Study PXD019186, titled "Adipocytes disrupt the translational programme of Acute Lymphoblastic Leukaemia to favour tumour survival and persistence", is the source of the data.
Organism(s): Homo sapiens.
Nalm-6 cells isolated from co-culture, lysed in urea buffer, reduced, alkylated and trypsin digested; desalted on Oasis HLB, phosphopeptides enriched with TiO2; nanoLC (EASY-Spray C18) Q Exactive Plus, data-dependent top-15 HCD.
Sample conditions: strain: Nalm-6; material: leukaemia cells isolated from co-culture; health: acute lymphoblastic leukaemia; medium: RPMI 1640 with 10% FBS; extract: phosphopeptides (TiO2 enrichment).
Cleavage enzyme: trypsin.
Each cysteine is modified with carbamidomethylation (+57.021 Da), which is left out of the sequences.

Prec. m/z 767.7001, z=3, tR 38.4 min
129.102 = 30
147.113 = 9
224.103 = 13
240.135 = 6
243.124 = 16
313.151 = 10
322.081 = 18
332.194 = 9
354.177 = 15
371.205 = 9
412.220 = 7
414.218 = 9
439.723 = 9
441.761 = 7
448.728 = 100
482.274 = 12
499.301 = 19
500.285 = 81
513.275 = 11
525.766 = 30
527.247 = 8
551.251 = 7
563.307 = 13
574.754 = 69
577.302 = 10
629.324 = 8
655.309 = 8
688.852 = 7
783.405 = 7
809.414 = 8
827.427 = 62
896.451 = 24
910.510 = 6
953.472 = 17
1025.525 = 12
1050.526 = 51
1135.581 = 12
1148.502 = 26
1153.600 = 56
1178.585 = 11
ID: KNQKPSQVNGAPGS[+79.9663]PTEPAGQK picked at isotope +1
Certainty: 0.90
Other candidates: none found
Elemental formula: C93H155N30O36P; Measured neutral mass: 2300.078 Da (M+1 peak); Residues whose order the peaks leave open: K1-Q3, P5-V8, N9-A11, P12-S14, P15-T16, P18-A19, G20-Q21
Labelled peaks:
y9-H3PO4^2 448.728
y5 500.285
y11^2 574.754
y8 827.427
y11-H3PO4 1050.526
y1-H2O 129.102
y11-H3PO4^2 525.766
y11 1148.502
y9-H3PO4 896.451
b4 499.301
internal-PGS[+79.9663] 322.081
y10-H3PO4 953.472
b3-NH3 354.177
b4-NH3 482.274
b11-NH3 1135.581
y13-H3PO4 1178.585
internal-PSQ 313.151
b3 371.205
y8^2 414.218
y1 147.113
y3 332.194
y6 629.324
y8-H2O 809.414
internal-PSQV 412.220
b8 910.510